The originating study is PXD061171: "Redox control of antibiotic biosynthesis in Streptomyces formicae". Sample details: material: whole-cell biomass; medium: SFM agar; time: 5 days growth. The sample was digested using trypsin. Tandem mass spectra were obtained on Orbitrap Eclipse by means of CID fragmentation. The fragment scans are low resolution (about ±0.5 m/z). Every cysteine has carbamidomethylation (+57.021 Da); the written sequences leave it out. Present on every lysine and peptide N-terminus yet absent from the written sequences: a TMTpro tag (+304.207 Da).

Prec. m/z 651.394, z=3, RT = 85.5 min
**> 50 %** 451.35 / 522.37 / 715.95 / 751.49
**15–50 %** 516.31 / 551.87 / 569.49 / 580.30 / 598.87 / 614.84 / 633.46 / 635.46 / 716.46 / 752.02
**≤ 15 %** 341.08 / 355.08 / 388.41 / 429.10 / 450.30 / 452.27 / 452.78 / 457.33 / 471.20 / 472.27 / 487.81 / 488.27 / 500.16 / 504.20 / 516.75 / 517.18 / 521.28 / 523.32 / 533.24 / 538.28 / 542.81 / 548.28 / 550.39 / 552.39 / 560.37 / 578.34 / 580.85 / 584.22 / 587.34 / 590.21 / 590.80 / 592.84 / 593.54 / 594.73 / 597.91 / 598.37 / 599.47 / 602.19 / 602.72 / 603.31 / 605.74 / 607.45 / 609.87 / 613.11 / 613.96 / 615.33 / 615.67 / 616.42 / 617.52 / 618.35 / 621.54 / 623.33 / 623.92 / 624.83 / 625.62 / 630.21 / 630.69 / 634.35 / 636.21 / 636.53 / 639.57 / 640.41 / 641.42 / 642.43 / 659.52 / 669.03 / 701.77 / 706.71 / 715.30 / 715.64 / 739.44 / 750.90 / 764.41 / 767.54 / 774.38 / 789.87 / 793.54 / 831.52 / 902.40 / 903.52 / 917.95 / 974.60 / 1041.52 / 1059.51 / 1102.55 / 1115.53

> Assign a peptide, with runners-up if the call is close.
ALTALEAGAGSALAK (99%)

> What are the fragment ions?
451.35 y1
452.27 y1 M+1
516.31 b8 2+ or y9-H2O 2+
522.37 y2
523.32 y2 M+1
551.87 b9 2+
580.30 b10 2+
614.84 b11-H2O 2+
623.92 b11 2+
633.46 a4
635.46 y3
659.52 b12 2+
715.95 b13 2+
751.49 b14 2+
793.54 y5
903.52 b6
974.60 b7

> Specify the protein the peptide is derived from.
Replication-associated recombination protein A (KY5_1289c, A0A291Q480), residues 222 to 236.

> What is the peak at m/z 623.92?
m/z 623.92 is assigned as b11 2+, that is, the first 11 residues (ALTALEAGAGS), charge 2+.